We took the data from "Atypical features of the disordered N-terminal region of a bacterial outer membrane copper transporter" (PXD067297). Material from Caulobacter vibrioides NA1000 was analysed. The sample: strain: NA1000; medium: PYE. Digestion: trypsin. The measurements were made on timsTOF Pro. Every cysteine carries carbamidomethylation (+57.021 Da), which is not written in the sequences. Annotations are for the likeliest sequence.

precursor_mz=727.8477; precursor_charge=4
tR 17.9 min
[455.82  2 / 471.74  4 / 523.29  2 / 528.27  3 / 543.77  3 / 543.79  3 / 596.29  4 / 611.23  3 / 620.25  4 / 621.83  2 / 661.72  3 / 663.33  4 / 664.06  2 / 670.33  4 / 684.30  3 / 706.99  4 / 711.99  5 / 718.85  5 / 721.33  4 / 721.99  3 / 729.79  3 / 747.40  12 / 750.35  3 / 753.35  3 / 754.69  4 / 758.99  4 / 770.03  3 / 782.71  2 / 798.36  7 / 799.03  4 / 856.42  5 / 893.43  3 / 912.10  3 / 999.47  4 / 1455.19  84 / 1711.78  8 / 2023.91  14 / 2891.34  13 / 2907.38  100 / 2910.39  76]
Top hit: none found